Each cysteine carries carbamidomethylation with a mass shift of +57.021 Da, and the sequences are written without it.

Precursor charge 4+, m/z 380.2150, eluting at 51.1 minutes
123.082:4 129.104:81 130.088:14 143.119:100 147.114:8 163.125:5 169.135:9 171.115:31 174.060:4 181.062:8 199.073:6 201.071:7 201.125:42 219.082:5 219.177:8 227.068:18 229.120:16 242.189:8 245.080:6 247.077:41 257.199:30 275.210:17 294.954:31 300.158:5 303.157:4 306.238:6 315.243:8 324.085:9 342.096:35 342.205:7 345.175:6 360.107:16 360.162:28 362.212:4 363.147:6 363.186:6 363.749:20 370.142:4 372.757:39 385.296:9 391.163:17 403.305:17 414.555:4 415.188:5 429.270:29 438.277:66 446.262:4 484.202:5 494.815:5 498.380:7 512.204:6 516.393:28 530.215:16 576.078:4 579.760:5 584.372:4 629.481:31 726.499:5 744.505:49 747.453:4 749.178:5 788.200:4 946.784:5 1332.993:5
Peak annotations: {"147.114": "y1 +K", "275.210": "y2 +K", "403.305": "y3 +K", "516.393": "y4 +I", "629.481": "y5 +L", "315.243": "y5++", "744.505": "y6 +D", "372.757": "y6++", "438.277": "y7++ +M", "494.815": "y8++ +L", "171.115": "b2 +GI", "300.158": "b3 +E", "415.188": "b4 +D", "530.215": "b5 +D", "129.104": "y1-H2O", "130.088": "y1-NH3", "257.199": "y2-H2O", "385.296": "y3-H2O", "498.380": "y4-H2O", "726.499": "y6-H2O", "363.749": "y6-H2O++", "429.270": "y7-H2O++", "512.204": "b5-H2O", "143.119": "a2", "201.125": "internal DL-CO", "219.082": "internal MD-CO", "227.068": "internal ED-H2O", "229.120": "internal DL", "242.189": "internal IK", "245.080": "internal ED", "247.077": "internal MD", "342.096": "internal EDD-H2O", "342.205": "internal DLI", "360.107": "internal EDD", "360.162": "internal DLM"}
Sequences that fit: {"GIEDDLMDLIKKK": "99%"}
Calculated mass: 1516.8171 Da
Mass error: +9.1 ppm
Explained intensity: 81%
Protein: Serine/threonine-protein phosphatase CPPED1 (CPPED1, Q9BRF8)
Protein positions: 302-314
Neutral mass: 1516.831 Da
Residues whose order the peaks leave open: G1-I2

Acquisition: Derived from Homo sapiens. Cleaved with trypsin. The fragments were produced by HCD.